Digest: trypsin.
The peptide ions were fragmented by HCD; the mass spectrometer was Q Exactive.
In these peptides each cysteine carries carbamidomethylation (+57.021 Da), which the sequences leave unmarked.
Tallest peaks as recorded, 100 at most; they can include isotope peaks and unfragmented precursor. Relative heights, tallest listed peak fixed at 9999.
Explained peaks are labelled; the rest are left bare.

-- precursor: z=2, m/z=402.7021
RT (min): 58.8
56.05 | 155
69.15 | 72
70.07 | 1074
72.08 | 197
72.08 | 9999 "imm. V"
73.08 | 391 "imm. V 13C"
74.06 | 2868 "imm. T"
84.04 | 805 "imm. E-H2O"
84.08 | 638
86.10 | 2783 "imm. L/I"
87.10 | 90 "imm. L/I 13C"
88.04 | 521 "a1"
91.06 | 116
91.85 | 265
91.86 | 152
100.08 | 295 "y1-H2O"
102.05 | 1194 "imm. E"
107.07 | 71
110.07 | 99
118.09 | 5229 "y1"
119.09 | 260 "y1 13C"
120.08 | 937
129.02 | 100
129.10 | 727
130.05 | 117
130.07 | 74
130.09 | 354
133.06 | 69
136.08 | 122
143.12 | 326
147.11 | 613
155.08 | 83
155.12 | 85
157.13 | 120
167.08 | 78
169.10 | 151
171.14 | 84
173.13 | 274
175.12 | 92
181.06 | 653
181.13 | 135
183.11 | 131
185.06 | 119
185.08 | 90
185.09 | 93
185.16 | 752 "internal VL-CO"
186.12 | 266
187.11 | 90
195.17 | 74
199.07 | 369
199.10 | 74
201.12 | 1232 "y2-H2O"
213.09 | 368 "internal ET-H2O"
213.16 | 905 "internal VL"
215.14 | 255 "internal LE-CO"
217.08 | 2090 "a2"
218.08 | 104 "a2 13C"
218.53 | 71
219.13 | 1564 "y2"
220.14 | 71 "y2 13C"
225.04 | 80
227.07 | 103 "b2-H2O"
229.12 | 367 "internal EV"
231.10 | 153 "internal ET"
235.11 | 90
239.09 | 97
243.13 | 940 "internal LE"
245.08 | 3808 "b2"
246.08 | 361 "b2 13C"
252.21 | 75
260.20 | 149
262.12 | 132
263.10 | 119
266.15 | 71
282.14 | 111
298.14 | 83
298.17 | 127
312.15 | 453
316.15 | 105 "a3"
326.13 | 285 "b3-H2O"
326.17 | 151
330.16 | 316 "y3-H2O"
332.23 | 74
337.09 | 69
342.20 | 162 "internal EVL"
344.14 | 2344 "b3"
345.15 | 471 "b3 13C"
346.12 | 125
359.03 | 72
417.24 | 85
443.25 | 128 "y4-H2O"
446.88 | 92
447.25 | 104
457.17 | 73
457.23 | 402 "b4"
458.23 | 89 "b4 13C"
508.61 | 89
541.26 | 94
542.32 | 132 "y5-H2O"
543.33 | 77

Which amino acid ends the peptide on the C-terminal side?
V (valine).

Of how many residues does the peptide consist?
Residues: 7.

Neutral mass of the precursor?
Subtract 1.00728 from the m/z and multiply the result by 2: 803.390 Da.

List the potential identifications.
DEVLETV, probability 0.95

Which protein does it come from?
Small ribosomal subunit protein eS1B (RPS1B, P23248), residues 249 to 255; the same sequence is also encoded elsewhere (other genes: 1).

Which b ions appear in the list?
b2, b3 and b4.

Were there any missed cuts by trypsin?
No, none.

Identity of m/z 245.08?
For m/z 245.08, the assignment is b2: the first 2 residues (DE), charge 1+.